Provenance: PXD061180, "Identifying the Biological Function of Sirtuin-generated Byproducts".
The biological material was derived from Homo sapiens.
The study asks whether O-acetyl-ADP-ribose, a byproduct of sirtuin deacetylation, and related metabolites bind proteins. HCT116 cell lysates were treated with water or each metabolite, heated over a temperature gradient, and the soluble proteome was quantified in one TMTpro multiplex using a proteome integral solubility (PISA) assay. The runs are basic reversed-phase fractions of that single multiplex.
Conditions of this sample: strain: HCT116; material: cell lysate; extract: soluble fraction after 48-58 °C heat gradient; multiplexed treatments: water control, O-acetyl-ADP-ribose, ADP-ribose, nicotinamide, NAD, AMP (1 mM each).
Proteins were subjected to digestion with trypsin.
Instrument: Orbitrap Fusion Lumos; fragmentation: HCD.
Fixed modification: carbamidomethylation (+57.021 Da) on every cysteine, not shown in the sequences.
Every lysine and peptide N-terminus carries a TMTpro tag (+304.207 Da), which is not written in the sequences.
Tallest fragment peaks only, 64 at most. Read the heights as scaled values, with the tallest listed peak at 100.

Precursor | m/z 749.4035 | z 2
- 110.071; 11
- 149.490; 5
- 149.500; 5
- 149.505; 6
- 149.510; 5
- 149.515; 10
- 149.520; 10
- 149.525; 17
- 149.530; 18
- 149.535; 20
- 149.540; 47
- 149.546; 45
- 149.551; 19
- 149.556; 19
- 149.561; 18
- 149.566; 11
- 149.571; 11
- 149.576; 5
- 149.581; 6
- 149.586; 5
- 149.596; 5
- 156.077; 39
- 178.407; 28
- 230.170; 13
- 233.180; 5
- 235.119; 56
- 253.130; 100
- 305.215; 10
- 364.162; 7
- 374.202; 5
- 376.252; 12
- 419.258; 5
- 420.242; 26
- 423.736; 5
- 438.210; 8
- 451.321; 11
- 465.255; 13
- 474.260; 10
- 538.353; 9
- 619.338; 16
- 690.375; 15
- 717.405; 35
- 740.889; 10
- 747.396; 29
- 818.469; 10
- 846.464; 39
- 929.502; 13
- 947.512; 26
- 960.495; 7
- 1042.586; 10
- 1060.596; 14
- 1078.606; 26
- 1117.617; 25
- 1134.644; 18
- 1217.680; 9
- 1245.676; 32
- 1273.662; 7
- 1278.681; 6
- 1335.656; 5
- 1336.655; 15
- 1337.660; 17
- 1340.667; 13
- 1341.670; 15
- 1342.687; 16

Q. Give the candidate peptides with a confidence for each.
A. AGGEAGVTLGQPH
Certainty: secure, 99%

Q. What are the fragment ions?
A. 156.08 y1, 253.13 y2, 438.21 y4, 376.25 b1, 619.34 b4, 690.38 b5, 747.40 b6, 846.46 b7, 947.51 b8, 1060.60 b9, 1117.62 b10, 1245.68 b11, 235.12 y2-18, 364.16 y3-17, 929.50 b8-18, 1042.59 b9-18, 818.47 a7, 1217.68 a11, 740.89 precursor-17^2, 110.07 H immonium, 305.22 cleaved tag

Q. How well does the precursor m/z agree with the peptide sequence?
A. Calculation gives m/z 749.4027, hence an error of +1.1 ppm.